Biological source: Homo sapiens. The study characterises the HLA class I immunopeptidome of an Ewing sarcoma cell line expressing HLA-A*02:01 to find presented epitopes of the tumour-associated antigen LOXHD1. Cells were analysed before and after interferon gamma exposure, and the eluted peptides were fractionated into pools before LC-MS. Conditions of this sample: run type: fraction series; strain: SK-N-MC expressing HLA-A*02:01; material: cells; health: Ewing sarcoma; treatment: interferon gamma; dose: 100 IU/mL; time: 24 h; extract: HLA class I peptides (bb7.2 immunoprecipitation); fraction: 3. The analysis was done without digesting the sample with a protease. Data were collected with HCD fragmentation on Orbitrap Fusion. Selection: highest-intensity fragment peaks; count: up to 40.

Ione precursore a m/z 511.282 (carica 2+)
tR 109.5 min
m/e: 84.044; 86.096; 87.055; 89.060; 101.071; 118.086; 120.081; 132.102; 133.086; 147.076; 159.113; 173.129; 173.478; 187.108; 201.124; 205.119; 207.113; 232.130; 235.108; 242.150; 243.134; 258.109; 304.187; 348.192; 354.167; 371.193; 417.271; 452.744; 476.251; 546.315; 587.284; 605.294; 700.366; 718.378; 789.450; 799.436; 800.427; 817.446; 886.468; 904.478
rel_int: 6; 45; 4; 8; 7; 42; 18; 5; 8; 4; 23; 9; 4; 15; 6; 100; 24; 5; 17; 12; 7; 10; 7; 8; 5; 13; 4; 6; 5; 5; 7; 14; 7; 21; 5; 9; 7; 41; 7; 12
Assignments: 118.086 [y1 +V] | 205.119 [y2 +S] | 304.187 [y3 +V] | 417.271 [y4 +L] | 546.315 [y5 +E] | 235.108 [b2 +SF] | 348.192 [b3 +L] | 476.251 [b4 +Q] | 605.294 [b5 +E] | 718.378 [b6 +L] | 817.446 [b7 +V] | 904.478 [b8 +S] | 187.108 [y2-H2O] | 587.284 [b5-H2O] | 700.366 [b6-H2O] | 799.436 [b7-H2O] | 800.427 [b7-NH3] | 886.468 [b8-H2O] | 207.113 [a2] | 789.450 [a7] | 242.150 [LQ internal] | 243.134 [EL internal] | 258.109 [QE internal] | 371.193 [LQE internal] | 84.044 [E-H2O immonium] | 86.096 [L/I immonium] | 101.071 [Q immonium] | 120.081 [F immonium]
Sequences that fit:
#1 SFLQELVSV, probability 99%
Molecular formula: C47H76N10O15; Calculated mass: 1020.5492 Da; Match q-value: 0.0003; From protein: DNA-directed RNA polymerase III subunit RPC4 (POLR3D, P05423); Organism: Homo sapiens; Measured neutral mass: 1020.549 Da